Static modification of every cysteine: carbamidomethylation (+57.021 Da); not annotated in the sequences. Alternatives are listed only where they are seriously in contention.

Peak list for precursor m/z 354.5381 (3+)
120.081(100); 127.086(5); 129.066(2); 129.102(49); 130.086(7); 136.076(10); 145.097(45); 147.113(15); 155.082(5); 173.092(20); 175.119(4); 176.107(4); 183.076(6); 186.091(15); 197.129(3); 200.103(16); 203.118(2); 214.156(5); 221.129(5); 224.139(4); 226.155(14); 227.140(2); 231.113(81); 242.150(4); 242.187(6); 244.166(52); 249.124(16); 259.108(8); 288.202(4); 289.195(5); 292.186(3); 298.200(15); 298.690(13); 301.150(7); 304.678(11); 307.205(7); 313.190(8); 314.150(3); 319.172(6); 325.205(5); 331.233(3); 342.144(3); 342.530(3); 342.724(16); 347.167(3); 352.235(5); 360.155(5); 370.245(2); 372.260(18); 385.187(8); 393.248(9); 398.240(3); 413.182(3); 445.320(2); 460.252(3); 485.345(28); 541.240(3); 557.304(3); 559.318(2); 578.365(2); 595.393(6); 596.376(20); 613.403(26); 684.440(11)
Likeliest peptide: EFTAQIKPK, very strong
Molecular formula: C49H80N12O14 | Theoretical neutral mass: 1060.5917 Da | Precursor error: +0.7 ppm | Bond coverage: 7 of 8 | Order not shown by the fragments: E1-F2
Annotation: 120.081 = imm F | 244.166 = y2 | 129.102 = y1-18 | 145.097 = int TA-28 | 485.345 = y4 | 613.403 = y5 | 596.376 = y5-17 | 173.092 = int TA | 372.260 = y3 | 342.724 = y6^2 | 249.124 = a2 | 200.103 = int AQ | 147.113 = y1 | 226.155 = y2-18 | 298.690 = y5-17^2 | 684.440 = y6 | 393.248 = y7^2 | 259.108 = b2-18 | 313.190 = int AQI | 301.150 = int TAQ | 130.086 = y1-17 | 307.205 = y5^2 | 242.187 = int IK | 360.155 = b3-18 | 155.082 = int TA-18 | 214.156 = int QI-28 | 242.150 = int QI | 370.245 = int QIK | 227.140 = y2-17

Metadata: Proteolysis: trypsin. These are HCD spectra acquired on Orbitrap Exploris 480.